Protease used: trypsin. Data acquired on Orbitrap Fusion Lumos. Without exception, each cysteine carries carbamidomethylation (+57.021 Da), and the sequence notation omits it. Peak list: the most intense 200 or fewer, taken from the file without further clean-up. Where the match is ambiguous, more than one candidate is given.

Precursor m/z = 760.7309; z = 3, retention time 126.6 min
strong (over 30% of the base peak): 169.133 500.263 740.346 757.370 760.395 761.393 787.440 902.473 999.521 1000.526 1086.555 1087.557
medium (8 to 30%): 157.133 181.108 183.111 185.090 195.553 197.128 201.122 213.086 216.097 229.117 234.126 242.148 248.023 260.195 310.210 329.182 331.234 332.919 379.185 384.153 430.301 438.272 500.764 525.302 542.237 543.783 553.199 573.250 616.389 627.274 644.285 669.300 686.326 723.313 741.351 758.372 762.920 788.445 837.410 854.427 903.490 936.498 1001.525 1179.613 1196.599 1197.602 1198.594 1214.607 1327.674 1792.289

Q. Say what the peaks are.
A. 260.195 [y2], 331.234 [y3], 430.301 [y4], 616.389 [y5], 787.440 [y7], 902.473 [y8], 999.521 [y9], 500.263 [y9++], 1086.555 [y10], 543.783 [y10++], 1214.607 [y11], 1327.674 [y12], 229.117 [b2], 573.250 [b5], 686.326 [b6], 757.370 [b7], 854.427 [b8], 1196.599 [y11-H2O], 1197.602 [y11-NH3], 669.300 [b6-NH3], 740.346 [b7-NH3], 837.410 [b8-NH3], 201.122 [a2], 169.133 [PV-CO internal], 185.090 [SP internal], 197.128 [PV internal], 213.086 [PD internal], 216.097 [TN internal], 242.148 [LQ internal], 310.210 [PVL internal], 329.182 [TNL internal], 384.153 [PDGN internal], 438.272 [PVLQ internal], 525.302 [PVLQS internal], 500.764 [y9++ 13C], 741.351 [b7-NH3 13C], 758.372 [b7 13C], 788.445 [y7 13C], 1000.526 [y9 13C], 1001.525 [y9 13C2], 1087.557 [y10 13C]

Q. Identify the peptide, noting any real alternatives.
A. LDETNLAPVLQSPDGNWVALK - 99%